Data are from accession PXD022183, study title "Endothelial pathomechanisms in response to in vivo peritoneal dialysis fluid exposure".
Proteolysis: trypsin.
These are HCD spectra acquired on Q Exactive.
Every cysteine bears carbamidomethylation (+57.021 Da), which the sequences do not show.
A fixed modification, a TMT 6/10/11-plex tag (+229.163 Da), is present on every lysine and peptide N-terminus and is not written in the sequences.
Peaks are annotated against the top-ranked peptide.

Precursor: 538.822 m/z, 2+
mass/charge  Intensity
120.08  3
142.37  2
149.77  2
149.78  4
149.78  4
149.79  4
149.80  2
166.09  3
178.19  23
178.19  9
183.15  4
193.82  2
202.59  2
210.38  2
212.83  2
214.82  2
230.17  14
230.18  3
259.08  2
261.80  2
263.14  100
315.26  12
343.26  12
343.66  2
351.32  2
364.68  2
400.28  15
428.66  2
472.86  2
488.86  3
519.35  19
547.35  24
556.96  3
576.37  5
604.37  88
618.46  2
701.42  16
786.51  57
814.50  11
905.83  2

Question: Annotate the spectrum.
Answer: 120.08 = immonium F, 166.09 = y(1)+, 230.17 = intact tag, 263.14 = y(2)+, 315.26 = a(1)+, 343.26 = b(1)+, 400.28 = b(2)+, 519.35 = a(3)+, 547.35 = b(3)+, 576.37 = a(4)+, 604.37 = b(4)+, 701.42 = b(5)+, 786.51 = a(6)+, 814.50 = b(6)+

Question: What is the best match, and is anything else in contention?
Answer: IGFGPIPF, probability 0.99